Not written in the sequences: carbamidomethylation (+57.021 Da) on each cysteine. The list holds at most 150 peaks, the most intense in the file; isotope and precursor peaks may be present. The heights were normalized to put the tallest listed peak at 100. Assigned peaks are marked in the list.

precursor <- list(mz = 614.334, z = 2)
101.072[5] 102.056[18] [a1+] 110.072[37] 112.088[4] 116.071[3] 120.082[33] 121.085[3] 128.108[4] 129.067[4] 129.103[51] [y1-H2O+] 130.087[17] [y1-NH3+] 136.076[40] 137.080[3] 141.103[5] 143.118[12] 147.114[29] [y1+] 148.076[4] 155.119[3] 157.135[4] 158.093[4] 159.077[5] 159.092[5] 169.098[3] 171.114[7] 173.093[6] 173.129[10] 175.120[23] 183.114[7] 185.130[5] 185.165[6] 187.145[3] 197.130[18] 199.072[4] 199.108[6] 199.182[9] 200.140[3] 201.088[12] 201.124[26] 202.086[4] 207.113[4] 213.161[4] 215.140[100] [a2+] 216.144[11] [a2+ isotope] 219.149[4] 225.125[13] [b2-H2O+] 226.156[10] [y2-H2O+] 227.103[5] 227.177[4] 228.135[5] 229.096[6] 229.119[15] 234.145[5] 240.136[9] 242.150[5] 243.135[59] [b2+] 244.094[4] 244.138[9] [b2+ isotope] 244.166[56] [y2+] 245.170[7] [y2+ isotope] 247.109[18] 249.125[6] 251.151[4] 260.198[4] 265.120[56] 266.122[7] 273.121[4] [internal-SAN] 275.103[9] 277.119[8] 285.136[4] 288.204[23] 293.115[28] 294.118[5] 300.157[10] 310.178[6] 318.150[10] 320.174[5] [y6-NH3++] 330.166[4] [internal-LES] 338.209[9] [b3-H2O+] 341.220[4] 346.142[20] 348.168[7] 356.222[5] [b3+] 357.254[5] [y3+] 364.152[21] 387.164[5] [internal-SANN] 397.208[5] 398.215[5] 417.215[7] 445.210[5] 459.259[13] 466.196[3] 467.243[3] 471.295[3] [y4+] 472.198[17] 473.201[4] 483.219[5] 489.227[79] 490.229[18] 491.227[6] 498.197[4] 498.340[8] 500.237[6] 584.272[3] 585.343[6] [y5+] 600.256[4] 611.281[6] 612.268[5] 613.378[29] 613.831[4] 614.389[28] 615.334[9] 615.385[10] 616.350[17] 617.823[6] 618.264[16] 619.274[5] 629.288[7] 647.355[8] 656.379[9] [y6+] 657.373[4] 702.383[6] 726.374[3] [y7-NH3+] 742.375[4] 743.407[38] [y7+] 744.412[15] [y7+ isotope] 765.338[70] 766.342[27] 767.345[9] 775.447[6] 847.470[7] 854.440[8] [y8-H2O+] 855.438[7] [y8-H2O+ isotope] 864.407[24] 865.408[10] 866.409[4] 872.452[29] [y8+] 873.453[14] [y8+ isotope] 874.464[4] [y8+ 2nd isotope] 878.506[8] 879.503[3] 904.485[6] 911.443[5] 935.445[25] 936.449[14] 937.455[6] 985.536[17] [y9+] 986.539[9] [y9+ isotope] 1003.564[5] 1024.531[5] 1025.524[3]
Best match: ELLESANNLPK (near certain, 99%)
Mods: none
Molecular formula: C53H90N14O19
Theoretical neutral mass: 1226.6507 Da
Cleavages seen: 9 of 10
From protein: Nuclear pore protein (CAALFM_C201220WA, A0A1D8PGB0)
Location: 80-90
Species: Candida albicans
Neutral mass: 1226.653 Da
Probable co-eluting peptide: EYAVFEPGCR, charge 2, m/z 614.28; its peaks: 175.120 [y1+], 293.115 [b2+], 364.152 [b3+], 489.227 [y4+], 765.338 [y6+], 864.407 [y7+], 935.445 [y8+]

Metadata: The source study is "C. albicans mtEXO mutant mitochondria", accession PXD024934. Taxon: Candida albicans. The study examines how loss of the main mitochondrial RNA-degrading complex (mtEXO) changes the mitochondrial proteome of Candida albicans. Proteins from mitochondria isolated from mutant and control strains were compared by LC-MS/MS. The sample: material: isolated mitochondria; extract: FASP trypsin digest. Digestion protease: trypsin. Fragmentation was carried out by HCD, with LTQ Orbitrap Elite as the instrument.